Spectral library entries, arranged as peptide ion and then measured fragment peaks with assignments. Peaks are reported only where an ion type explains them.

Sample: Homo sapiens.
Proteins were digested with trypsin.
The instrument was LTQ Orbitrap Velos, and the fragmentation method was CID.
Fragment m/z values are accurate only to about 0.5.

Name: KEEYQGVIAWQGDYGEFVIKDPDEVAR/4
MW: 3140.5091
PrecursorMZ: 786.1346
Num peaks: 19
603.0 18 b10(2+)
667.1 31 b11(2+)
686.3 4 y6
709.1 25 y18(3+)
732.6 10 y19(3+)
735.3 3 b6
770.5 22 y20(3+)
801.5 4 y7
819.7 9 y14(2+) or b21(3+)
834.5 16 b7 or b14(2+)
905.8 100 y16(2+)
947.6 8 b8
948.5 5 b8 M+1
969.8 35 y17(2+)
1018.6 16 b9
1019.6 7 b9 M+1
1062.8 29 y18(2+)
1098.3 16 y19(2+) or b19-H2O(2+)
1154.8 7 y20(2+)
Est. probability: 0.99